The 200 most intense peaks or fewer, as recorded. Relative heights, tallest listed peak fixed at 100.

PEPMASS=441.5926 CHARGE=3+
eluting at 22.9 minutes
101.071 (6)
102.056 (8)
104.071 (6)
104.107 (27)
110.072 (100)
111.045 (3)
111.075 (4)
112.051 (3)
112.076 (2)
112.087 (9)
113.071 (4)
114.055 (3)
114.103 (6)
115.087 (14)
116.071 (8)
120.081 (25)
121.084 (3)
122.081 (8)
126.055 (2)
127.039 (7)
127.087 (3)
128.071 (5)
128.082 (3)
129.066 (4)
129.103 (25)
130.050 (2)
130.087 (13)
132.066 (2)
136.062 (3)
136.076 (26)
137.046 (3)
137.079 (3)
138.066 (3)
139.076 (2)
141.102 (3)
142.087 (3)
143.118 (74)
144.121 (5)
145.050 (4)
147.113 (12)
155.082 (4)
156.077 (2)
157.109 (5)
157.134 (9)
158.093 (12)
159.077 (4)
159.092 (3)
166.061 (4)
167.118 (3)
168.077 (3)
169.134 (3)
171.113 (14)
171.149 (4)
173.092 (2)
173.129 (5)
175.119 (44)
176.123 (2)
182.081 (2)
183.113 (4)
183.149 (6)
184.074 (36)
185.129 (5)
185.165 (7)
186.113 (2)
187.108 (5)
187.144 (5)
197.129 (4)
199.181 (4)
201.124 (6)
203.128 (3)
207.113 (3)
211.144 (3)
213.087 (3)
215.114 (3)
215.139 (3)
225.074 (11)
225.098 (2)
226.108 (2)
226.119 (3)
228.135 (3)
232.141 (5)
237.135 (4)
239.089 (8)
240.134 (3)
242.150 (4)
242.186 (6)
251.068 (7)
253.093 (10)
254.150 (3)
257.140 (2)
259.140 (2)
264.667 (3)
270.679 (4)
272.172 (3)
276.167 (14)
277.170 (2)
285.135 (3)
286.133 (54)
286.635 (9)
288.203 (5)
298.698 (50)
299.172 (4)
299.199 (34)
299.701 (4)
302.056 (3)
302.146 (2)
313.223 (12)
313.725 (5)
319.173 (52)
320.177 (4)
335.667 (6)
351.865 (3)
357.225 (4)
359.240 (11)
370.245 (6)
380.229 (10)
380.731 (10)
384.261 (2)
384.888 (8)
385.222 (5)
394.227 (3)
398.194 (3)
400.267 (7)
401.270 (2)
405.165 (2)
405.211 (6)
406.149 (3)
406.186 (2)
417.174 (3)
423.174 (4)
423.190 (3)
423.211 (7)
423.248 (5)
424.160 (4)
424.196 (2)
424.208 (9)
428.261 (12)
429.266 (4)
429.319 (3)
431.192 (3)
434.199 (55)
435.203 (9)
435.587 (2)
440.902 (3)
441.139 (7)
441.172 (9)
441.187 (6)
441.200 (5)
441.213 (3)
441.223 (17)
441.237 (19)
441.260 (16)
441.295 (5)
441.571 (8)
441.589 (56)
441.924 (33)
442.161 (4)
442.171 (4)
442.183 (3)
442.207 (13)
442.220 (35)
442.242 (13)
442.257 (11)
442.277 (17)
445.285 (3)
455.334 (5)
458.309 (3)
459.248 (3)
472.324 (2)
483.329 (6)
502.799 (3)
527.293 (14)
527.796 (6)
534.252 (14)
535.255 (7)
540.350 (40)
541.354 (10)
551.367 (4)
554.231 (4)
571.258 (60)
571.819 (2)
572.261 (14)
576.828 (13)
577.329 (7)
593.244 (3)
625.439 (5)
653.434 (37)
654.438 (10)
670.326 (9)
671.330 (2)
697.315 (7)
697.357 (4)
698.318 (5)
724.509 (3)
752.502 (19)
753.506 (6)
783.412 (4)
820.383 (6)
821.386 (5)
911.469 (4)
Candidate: GIVK(+14.02)QIVHDSGR
Certainty: probable
Mods: methylation on K4; Chemical formula: C57H99N19O17; Theoretical neutral mass: 1321.7466 Da; Precursor error: +7.0 ppm; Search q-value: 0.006; Taxon: Saccharomyces cerevisiae
Peak assignments: 110.072 = immonium H | 143.118 = a2 | 571.258 = y5 | 441.589 = precursor+++ | 434.199 = y4 | 286.133 = y5++ | 319.173 = y3 | 175.119 = y1 | 540.350 = b5 | 653.434 = b6 | 441.924 = precursor+++ iso1 | 752.502 = b7 | 527.293 = y9++ | 171.113 = b2 | 572.261 = y5 iso1 | 576.828 = y10++ | 158.093 = y1-NH3 | 541.354 = b5 iso1 | 253.093 = internal HD | 654.438 = b6 iso1 | 286.635 = y5++ iso1 | 670.326 = y6 | 112.087 = immonium R-NH3 | 435.203 = y4 iso1 | 384.888 = y10+++ | 577.329 = y10++ iso1 | 527.796 = y9++ iso1 | 242.186 = a3 | 753.506 = b7 iso1 | 370.245 = internal VK(+14.02)Q | 335.667 = y6++ | 101.071 = immonium Q | 483.329 = internal IVK(+14.02)Q | 625.439 = a6 | 232.141 = y2 | 385.222 = y10+++ iso1 | 157.109 = y1-H2O | 144.121 = a2 iso1 | 111.075 = immonium H iso1 | 270.679 = b5++ | 320.177 = y3 iso1 | 783.412 = y7 | 554.231 = y5-NH3 | 911.469 = y8 | 242.150 = internal QI | 237.135 = internal VH | 502.799 = b9++ | 445.285 = b8++ | 417.174 = y4-NH3 | 215.114 = y2-NH3 | 724.509 = a7 | 351.865 = y9+++ | 435.587 = precursor-H2O+++ | 671.330 = y6 iso1 | 302.146 = y3-NH3 | 225.098 = internal HD-CO | 176.123 = y1 iso1 | 384.261 = internal K(+14.02)QI

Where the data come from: The sample: material: painting ground layer (canvas). Enzyme: trypsin. The instrument was Q Exactive HF, and the fragmentation method was HCD.